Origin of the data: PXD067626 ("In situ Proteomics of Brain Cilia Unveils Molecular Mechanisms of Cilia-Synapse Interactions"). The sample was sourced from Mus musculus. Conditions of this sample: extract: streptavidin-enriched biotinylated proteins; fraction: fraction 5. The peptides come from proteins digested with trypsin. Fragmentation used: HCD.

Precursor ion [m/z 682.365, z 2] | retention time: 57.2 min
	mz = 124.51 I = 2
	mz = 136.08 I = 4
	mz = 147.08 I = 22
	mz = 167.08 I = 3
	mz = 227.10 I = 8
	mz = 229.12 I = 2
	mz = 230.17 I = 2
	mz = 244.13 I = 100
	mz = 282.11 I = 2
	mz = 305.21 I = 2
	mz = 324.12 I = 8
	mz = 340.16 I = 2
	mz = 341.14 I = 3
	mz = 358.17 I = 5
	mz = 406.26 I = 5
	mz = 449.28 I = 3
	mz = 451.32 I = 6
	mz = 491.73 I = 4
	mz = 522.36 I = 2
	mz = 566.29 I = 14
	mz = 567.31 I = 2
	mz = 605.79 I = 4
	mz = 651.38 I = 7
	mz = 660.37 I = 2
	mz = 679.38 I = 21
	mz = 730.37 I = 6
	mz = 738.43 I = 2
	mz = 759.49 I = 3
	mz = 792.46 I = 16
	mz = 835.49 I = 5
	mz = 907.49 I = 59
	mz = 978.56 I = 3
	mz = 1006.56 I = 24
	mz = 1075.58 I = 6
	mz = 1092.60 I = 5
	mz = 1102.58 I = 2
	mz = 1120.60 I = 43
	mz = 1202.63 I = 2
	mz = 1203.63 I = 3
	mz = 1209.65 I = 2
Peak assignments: [(147.08, "y1 +Q"), (244.13, "y2 +P"), (358.17, "y3 +N"), (406.26, "b1 +[+304.2071]-T"), (566.29, "b2 +C[+57.0215]"), (679.38, "b3 +I"), (792.46, "b4 +L"), (907.49, "b5 +D"), (1006.56, "b6 +V"), (1120.60, "b7 +N"), (227.10, "y2-NH3"), (340.16, "y3-H2O"), (341.14, "y3-NH3"), (1102.58, "b7-H2O"), (651.38, "a3"), (978.56, "a6"), (1092.60, "a7"), (229.12, "internal-LD"), (305.21, "tag ion")]
ID: [+304.2071]-TC[+57.0215]ILDVNPQ (confidence 99%)
Modifications: a TMTpro tag on the N-terminus and carbamidomethylation on C2
Chemical formula: C52[13C]7H99N13[15N]2O19S
Monoisotopic mass: 1362.7138 Da
Cleavages seen: 8 of 8
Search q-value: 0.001
Protein: Protein PALS2 (Pals2, Q9JLB0)
Species: Mus musculus
Neutral mass: 1362.715 Da
Peptide ends: one end was not made by the enzyme